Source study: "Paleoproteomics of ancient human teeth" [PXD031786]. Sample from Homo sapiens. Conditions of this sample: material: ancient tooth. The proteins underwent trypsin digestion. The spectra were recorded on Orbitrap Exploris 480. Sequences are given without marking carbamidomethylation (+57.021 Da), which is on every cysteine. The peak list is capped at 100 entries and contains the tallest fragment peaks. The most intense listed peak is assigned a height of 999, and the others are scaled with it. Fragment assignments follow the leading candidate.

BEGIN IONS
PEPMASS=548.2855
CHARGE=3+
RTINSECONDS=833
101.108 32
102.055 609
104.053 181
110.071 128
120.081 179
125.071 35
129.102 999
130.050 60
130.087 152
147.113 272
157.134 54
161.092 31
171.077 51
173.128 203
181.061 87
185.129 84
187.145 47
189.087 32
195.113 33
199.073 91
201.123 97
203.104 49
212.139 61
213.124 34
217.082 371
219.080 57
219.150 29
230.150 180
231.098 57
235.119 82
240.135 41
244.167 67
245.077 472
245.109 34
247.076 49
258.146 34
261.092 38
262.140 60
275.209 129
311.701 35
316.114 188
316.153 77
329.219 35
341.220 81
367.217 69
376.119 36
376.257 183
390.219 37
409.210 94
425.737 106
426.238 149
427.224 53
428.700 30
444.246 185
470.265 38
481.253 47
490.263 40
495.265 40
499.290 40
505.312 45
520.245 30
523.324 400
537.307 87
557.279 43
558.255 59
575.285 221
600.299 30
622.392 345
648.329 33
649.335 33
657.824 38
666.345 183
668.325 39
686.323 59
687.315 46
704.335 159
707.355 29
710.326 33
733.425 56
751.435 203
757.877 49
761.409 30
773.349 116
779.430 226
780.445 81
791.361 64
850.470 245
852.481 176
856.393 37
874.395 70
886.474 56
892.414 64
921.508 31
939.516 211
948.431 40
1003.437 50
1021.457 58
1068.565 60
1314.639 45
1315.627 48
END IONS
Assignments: y1 +K at 147.113; y2 +K at 275.209; y3 +T at 376.257; y4 +F at 523.324; y5 +V at 622.392; y5²⁺ at 311.701; y6 +E at 751.435; y7 +T at 852.481; y8 +S at 939.516; y8²⁺ at 470.265; y9 +E at 1068.565; y10²⁺ +M at 600.299; y11 +D at 1314.639; y11²⁺ at 657.824; y12²⁺ +V at 707.355; y13²⁺ +T at 757.877; b2 +KT at 230.150; b3 +V at 329.219; b4 +D at 444.246; b5 +M at 575.285; b6 +E at 704.335; b7 +S at 791.361; b8 +T at 892.414; b9 +E at 1021.457; y1-H2O at 129.102; y1-NH3 at 130.087; y4-H2O at 505.312; y6-H2O at 733.425; y6-H2O²⁺ at 367.217; y8-H2O at 921.508; b2-H2O at 212.139; b2-NH3 at 213.124; b4-H2O at 426.238; b4-NH3 at 427.224; b5-H2O at 557.279; b5-NH3 at 558.255; b6-H2O at 686.323; b6-NH3 at 687.315; b7-H2O at 773.349; b8-H2O at 874.395; b9-H2O at 1003.437; a1 at 101.108; int. ST-CO at 161.092; int. ST-H2O at 171.077; int. TV-CO at 173.128; int. ST at 189.087; int. ES-H2O at 199.073; int. TV at 201.123; int. TE-CO at 203.104; int. ES at 217.082; int. DM-CO at 219.080; int. TE at 231.098; int. DM at 247.076; int. ME at 261.092; int. TVD at 316.153; int. DME at 376.119; immonium E at 102.055; immonium M at 104.053; immonium F at 120.081
Call: KTVDMESTEVFTKK
Estimated probability: 0.99
Calculated monoisotopic mass: 1641.8284 Da | Precursor error: +3.8 ppm | Explained intensity: 70% | Bond coverage: 13 of 13 | Precursor neutral mass: 1641.835 Da | Residues whose order the peaks leave open: none